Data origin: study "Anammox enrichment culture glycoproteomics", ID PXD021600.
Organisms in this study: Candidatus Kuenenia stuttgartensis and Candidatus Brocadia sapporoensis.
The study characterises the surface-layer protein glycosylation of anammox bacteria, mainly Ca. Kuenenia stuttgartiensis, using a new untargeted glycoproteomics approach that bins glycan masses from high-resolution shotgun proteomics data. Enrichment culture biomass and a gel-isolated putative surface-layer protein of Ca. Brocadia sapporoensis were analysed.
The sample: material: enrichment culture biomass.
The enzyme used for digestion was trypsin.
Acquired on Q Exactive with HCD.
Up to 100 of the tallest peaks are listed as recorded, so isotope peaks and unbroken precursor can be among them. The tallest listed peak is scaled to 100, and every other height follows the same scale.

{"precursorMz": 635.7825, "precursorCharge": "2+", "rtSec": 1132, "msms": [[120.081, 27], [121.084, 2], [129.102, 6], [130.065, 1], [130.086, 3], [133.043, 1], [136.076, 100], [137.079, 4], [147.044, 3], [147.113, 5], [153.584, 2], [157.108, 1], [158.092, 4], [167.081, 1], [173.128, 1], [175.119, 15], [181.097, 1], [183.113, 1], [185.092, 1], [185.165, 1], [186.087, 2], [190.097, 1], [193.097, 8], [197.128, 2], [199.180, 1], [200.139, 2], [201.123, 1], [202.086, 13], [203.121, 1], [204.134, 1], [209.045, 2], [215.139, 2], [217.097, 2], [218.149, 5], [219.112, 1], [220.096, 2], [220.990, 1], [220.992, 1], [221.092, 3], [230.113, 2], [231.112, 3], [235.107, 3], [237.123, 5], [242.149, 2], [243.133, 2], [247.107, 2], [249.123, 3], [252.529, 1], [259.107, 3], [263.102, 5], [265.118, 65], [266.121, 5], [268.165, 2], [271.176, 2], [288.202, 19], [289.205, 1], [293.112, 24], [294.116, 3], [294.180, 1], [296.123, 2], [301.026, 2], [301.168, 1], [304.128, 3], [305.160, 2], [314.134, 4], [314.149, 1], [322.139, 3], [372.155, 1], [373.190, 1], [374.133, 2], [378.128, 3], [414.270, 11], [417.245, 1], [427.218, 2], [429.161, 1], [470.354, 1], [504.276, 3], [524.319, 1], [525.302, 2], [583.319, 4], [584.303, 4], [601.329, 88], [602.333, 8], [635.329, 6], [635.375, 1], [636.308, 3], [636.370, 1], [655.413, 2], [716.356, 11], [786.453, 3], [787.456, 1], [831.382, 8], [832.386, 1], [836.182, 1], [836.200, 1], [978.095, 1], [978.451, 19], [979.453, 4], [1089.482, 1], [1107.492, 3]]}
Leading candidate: YEFDDPSEIR
Estimated probability: 0.99
Lower-ranked matches: -
Formula: C56H79N13O21
Monoisotopic mass: 1269.5513 Da
Error: -0.7 ppm
Intensity explained: 76%
Cleavages seen: 9 of 9
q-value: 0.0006
Assignments: 120.081 (imm(F)); 121.084 (imm(F) iso1); 136.076 (imm(Y)); 137.079 (imm(Y) iso1); 157.108 (y(1)-H2O); 158.092 (y(1)-NH3); 167.081 (internal PS-H2O); 175.119 (y(1)); 185.092 (internal PS); 215.139 (internal EI-CO); 235.107 (internal FD-CO); 243.133 (internal EI); 263.102 (internal FD); 265.118 (a(2)); 266.121 (a(2) iso1); 271.176 (y(2)-NH3); 288.202 (y(2)); 289.205 (y(2) iso1); 293.112 (b(2)); 294.116 (b(2) iso1); 296.123 (internal PSE-H2O); 301.168 (y(5) 2+); 314.134 (internal PSE); 378.128 (internal FDD); 417.245 (y(3)); 427.218 (internal PSEI); 429.161 (internal DPSE); 504.276 (y(4)); 583.319 (y(5)-H2O); 584.303 (y(5)-NH3); 601.329 (y(5)); 602.333 (y(5) iso1); 716.356 (y(6)); 831.382 (y(7)); 832.386 (y(7) iso1); 978.451 (y(8)); 979.453 (y(8) iso1); 1089.482 (y(9)-H2O); 1107.492 (y(9))